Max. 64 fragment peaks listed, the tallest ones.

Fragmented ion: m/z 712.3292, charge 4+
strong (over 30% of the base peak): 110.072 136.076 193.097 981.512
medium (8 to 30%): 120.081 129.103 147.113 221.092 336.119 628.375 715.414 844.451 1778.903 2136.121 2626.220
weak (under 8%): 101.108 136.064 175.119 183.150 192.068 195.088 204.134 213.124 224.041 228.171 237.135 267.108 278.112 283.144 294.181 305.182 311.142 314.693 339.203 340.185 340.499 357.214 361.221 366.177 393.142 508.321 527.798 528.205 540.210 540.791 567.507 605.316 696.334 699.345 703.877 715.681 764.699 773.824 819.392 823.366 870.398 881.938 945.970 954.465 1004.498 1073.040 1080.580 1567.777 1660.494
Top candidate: GYGDYFGHSTGHGLGMEVHESPGLSVR
Reliability: very high, 98%
Monoisotopic mass: 2845.2878 Da; Precursor error: -0.0 ppm; Matched intensity: 74%; Cleavages seen: 14 of 26; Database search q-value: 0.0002; Measured neutral mass: 2845.288 Da; Residues whose order the peaks leave open: G1-Y2, Y5-G7, H8-H12, G13-L14, G15-M16, P22-L24, S25-V26
Fragment ions:
Imm-H: 110.072
Imm-F: 120.081
Imm-Y: 136.076
y1+: 175.119
a2+: 193.097
internal GH: 195.088
b2+: 221.092
internal VH: 237.135
internal HE: 267.108
b3+: 278.112
internal YF-CO: 283.144
internal YF: 311.142
y6++: 314.693
internal YGD: 336.119
internal GLSV: 357.214
y3+: 361.221
internal EVH: 366.177
b4+: 393.142
y10++: 540.791
y11++: 605.316
y6+: 628.375
y20+++: 696.334
y13++: 699.345
y7+: 715.414
y8+: 844.451
y9+: 981.512
y10+: 1080.580
y15+: 1567.777
y25+: 2626.220

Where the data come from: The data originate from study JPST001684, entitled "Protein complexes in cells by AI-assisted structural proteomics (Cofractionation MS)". In terms of species, the sample is from Bacillus subtilis subsp. subtilis str. 168. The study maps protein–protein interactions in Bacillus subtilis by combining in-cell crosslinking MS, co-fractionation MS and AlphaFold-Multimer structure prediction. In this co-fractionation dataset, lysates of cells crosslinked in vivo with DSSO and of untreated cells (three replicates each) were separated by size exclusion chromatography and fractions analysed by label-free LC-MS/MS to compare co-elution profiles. Experimental condition: strain: 168. The digesting enzyme was trypsin. Measurements were performed with Q Exactive as the instrument.